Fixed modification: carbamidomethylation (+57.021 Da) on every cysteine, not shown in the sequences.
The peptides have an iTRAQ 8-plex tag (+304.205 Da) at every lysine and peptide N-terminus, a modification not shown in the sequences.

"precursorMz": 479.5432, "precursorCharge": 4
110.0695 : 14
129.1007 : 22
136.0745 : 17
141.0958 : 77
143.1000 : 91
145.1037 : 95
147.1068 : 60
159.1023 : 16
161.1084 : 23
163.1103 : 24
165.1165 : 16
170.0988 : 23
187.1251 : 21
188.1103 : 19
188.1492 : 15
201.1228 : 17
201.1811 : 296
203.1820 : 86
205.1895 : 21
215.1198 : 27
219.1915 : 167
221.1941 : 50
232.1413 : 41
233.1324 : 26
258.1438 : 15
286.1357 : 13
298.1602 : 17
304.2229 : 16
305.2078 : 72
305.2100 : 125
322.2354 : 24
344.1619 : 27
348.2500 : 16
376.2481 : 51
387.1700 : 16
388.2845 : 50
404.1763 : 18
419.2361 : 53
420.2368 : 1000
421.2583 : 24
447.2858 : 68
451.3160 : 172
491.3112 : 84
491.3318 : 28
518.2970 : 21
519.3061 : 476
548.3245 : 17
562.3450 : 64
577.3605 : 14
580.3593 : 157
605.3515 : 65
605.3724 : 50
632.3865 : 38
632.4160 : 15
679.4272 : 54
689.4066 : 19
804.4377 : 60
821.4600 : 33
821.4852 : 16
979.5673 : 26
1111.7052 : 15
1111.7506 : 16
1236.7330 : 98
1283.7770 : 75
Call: DVLGDKVEK
Reliability: very high
PTMs: only the fixed ones | Chemical formula: C64[13C]21H147N20[15N]3O25 | Intensity explained: 57% | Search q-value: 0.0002 | Order not shown by the fragments: none
Ions assigned:
intact tag	305.2100
b1	420.2368
y1	451.3160
a2	491.3112
b2	519.3061
y2-H2O	562.3450
y2	580.3593
int. GDK	605.3515
y5-NH3 2+	605.3724
b3	632.3865
y3	679.4272
b4	689.4066
b5	804.4377
b6	1236.7330
y6	1283.7770

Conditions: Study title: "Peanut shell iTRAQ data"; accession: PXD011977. The sample material stems from Arachis hypogaea. Experimental condition: run type: fraction series; material: shell; extract: high-pH reversed-phase peptide fraction; itraq channels: mixed treatment conditions. The digest was prepared with trypsin. Measurements were performed with TripleTOF 5600 as the instrument.